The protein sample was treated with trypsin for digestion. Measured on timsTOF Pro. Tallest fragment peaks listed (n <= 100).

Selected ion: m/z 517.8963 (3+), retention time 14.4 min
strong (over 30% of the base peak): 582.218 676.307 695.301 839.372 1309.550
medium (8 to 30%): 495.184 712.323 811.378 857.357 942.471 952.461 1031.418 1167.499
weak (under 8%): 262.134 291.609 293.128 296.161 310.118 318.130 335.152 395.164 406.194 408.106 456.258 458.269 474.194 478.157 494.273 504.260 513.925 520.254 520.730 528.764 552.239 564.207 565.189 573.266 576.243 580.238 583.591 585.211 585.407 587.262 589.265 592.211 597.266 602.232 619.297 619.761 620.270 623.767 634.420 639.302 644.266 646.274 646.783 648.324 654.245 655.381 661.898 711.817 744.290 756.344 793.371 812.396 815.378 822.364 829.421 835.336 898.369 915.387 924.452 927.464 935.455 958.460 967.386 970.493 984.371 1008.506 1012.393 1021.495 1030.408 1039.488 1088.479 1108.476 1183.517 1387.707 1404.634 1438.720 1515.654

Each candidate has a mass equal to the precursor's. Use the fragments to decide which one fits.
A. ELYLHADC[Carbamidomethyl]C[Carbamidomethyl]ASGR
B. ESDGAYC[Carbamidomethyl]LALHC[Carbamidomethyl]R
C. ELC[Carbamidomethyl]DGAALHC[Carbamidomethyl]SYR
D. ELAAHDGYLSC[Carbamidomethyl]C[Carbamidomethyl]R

(D)

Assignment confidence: 99%
Peak annotations: y4²⁺ 291.61 | b3-H2O 296.16 | int HDG 310.12 | y2 335.15 | int SC[Carbamidomethyl]C[Carbamidomethyl] 408.11 | y3-NH3 478.16 | y3 495.18 | b5-H2O 504.26 | b10-H2O²⁺ 520.25 | y4-H2O 564.21 | y4-NH3 565.19 | y4 582.22 | y10²⁺ 619.76 | y11-H2O²⁺ 646.27 | b7-H2O 676.31 | y5 695.30 | y12²⁺ 711.82 | b8-H2O 839.37 | y7-NH3 898.37 | y7 915.39 | b9-H2O 952.46 | y8 1030.41 | b10-H2O 1039.49 | y11 1309.55 | y12-H2O 1404.63